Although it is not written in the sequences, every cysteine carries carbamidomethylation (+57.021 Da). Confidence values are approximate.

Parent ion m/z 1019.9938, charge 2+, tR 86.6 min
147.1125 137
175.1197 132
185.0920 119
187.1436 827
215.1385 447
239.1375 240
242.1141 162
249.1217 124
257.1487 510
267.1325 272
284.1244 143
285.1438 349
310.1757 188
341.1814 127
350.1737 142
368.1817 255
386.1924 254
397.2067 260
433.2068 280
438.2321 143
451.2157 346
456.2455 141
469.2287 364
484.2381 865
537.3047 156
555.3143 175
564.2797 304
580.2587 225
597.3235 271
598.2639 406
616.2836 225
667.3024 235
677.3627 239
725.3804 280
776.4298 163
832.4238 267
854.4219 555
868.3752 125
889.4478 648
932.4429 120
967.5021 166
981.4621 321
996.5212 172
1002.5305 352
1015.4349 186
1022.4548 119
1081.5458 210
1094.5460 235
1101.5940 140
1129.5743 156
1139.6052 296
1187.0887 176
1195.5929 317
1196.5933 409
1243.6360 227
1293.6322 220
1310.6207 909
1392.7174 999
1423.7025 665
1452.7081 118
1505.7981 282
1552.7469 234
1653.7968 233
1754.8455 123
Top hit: [+42.0106]-ELTTEIDNNIEQISSYK (prob. 75%)
Ion assignments: y1 at 147.1125, int. LT-CO at 187.1436, int. LT at 215.1385, a2 at 257.1487, b2-H2O at 267.1325, b2 at 285.1438, y2 at 310.1757, b3-H2O at 368.1817, b3 at 386.1924, y3 at 397.2067, int. ISSY at 451.2157, b4-H2O at 469.2287, y4 at 484.2381, y5 at 597.3235, b5 at 616.2836, y6 at 725.3804, y7 at 854.4219, y8 at 967.5021, y9 at 1081.5458, y10 at 1195.5929, y10+i at 1196.5933, y11 at 1310.6207, y12 at 1423.7025, y13 at 1552.7469, y14 at 1653.7968, y15 at 1754.8455

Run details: Sample source (organism): Mus musculus. Recorded for this sample: strain: C57BL/6; material: jejunum enterocytes. The peptides result from digestion with trypsin. Fragmentation type: HCD.